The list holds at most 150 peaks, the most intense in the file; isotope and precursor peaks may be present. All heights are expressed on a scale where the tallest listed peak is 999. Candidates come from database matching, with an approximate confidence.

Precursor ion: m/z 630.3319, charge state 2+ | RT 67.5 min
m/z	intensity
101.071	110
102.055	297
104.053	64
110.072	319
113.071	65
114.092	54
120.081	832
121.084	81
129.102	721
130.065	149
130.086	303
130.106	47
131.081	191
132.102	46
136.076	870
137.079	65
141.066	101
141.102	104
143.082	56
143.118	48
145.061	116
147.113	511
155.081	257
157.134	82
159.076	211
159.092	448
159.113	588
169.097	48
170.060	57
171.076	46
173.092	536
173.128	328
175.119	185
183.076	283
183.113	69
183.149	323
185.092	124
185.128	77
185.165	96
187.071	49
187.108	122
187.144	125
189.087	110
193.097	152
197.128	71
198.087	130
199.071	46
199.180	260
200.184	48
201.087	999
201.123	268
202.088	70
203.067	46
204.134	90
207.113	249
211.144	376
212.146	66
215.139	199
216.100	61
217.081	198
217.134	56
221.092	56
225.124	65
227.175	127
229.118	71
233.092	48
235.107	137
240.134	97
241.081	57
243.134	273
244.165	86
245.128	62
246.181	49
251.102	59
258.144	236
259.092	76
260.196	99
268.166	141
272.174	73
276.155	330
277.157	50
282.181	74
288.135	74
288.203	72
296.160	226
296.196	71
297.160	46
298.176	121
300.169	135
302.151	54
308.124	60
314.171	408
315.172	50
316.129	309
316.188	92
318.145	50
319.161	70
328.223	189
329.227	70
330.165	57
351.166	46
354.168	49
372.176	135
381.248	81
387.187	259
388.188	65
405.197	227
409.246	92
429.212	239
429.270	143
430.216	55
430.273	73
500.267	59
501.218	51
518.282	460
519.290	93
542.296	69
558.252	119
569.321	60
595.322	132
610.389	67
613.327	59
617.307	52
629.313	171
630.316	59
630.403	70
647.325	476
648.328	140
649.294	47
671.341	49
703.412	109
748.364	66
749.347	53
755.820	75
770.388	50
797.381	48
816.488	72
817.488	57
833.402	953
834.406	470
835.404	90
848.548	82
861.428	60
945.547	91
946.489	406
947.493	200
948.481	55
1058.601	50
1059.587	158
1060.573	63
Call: EALLWELEEK [confident]
Mods: none; Elemental formula: C58H90N12O19; Calculated monoisotopic mass: 1258.6445 Da; Precursor error: +3.8 ppm; Cleavages seen: 8 of 9; Observed mass: 1258.649 Da; Residues the ladder does not order: E1-A2
Fragment annotation: 147.113 y1 | 276.155 y2 | 405.197 y3 | 518.282 y4 | 647.325 y5 | 833.402 y6 | 946.489 y7 | 201.087 b2 | 314.171 b3 | 129.102 y1-H2O | 130.086 y1-NH3 | 258.144 y2-H2O | 387.187 y3-H2O | 500.267 y4-H2O | 183.076 b2-H2O | 296.160 b3-H2O | 409.246 b4-H2O | 595.322 b5-H2O | 102.055 a1 | 173.092 a2 | 354.168 ELE-H2O internal | 372.176 ELE internal | 429.212 LWE internal | 501.218 ELEE internal | 542.296 LLWE internal | 558.252 WELE internal | 159.092 imm(W) | 130.106 y1-H2O 13C | 202.088 b2 13C | 277.157 y2 13C | 315.172 b3 13C | 388.188 y3-H2O 13C | 430.216 LWE internal 13C | 519.290 y4 13C | 648.328 y5 13C | 834.406 y6 13C | 835.404 y6 13C2 | 947.493 y7 13C

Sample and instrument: Sample source (organism): Drosophila melanogaster. Proteins were proteolysed with trypsin. The peptide ions were fragmented by HCD; the mass spectrometer was Q Exactive.